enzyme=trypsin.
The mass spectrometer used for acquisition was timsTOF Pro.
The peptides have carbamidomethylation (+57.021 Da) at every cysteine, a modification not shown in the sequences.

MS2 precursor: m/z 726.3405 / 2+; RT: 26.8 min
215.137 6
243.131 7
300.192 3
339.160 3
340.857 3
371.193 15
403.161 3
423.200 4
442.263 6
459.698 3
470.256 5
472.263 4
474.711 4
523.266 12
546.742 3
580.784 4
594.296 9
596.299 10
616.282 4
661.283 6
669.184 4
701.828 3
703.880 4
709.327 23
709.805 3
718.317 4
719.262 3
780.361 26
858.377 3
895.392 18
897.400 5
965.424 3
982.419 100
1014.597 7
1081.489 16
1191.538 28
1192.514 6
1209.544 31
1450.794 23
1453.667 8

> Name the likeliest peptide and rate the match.
IEQVSDADAGQYR
Probability correct: 0.99

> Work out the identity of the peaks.
215.137 [a2] | 243.131 [b2] | 371.193 [b3] | 442.263 [a4] | 470.256 [b4] | 523.266 [y4] | 594.296 [y5] | 661.283 [y12-NH3 2+] | 709.327 [y6] | 780.361 [y7] | 858.377 [b8] | 895.392 [y8] | 982.419 [y9] | 1081.489 [y10] | 1191.538 [y11-H2O] | 1192.514 [y11-NH3] | 1209.544 [y11]

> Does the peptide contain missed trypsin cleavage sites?
No, none.

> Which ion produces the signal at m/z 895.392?
m/z 895.392 is y8: the last 8 residues (DADAGQYR), charge 1+.